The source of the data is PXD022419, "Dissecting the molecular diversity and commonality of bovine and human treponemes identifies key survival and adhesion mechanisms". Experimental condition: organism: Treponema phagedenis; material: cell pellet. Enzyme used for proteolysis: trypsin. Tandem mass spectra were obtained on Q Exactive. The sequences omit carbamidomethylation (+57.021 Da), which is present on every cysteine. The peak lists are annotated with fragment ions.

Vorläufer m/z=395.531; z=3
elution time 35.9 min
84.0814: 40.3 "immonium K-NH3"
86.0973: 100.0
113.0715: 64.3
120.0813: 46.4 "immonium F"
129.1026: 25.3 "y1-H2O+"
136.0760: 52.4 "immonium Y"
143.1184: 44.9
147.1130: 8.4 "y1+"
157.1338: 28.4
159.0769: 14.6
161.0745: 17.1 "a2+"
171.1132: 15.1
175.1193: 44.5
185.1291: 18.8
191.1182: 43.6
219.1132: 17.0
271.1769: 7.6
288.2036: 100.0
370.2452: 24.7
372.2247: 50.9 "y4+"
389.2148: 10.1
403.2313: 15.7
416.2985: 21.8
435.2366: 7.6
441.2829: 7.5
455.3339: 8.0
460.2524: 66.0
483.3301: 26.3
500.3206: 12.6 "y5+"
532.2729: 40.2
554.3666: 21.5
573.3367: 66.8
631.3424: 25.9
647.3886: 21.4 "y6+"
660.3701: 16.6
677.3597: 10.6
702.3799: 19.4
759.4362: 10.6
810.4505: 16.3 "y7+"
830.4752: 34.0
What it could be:
  GMDAYFKPGAK (0.99)
Formula: C54H81N13O15S | Monoisotopic mass: 1183.5696 Da | Measured neutral mass: 1183.571 Da | Stretches of unproven order: G1-A4, P8-A10
Apparently also in the isolation window: AFIAVDR (2+), giving 175.1193 y1+, 219.1132 b2+, 389.2148 y3+, 403.2313 b4+, 460.2524 y4+, 573.3367 y5+